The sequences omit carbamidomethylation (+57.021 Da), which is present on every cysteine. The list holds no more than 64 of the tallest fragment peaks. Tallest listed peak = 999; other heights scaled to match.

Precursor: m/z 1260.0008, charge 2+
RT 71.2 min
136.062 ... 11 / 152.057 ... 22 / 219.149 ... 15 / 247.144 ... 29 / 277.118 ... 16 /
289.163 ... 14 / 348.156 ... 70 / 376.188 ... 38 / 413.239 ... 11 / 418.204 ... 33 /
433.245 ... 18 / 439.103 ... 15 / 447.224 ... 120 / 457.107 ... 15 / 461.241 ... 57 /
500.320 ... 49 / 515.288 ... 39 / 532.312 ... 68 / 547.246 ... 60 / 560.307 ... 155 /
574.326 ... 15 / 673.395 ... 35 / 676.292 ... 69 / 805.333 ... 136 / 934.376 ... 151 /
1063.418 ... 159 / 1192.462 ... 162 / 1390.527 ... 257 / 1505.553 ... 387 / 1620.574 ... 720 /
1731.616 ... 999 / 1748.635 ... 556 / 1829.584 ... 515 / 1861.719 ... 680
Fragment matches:
289.163,y2
418.204,y3
547.246,y4
676.292,y5
805.333,y6
934.376,y7
1063.418,y8
1192.462,y9
247.144,b2
376.188,b3
447.224,b4
560.307,b5
673.395,b6
1390.527,y11-H3PO4
1505.553,y12-H3PO4
1620.574,y13-H3PO4
1748.635,y14-H3PO4
1829.584,y14-NH3
1861.719,y15-H3PO4
219.149,a2
532.312,a5
277.118,internal-FE
348.156,internal-FEA
461.241,internal-FEAL
Candidate: VFEALIQDDS[+79.9663]EEEEEEEENR [99%]
PTMs: phosphorylation on S10 | Chemical formula: C100H152N25O49P | Calculated mass: 2517.9908 Da | Share of listed intensity explained: 79% | Backbone bonds with an ion: 13 of 19 | Protein: ATP-binding cassette sub-family F member 1 (Abcf1, Q6P542) | Protein positions: 129-148 | Taxon: Mus musculus

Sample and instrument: Sampled organism(s): Mus musculus. The study asks how beta3-integrin on mural cells (pericytes) controls paracrine crosstalk with tumor cells. Phosphoproteomes were compared between wild-type and beta3-integrin-null pericytes, and between B16F0 melanoma cells treated for 24 hours with conditioned medium from wild-type or beta3-integrin-null pericytes. Conditions of this sample: extract: TiO2 phosphopeptide enrichment. Protein cleavage by trypsin. Instrument used: Q Exactive Plus.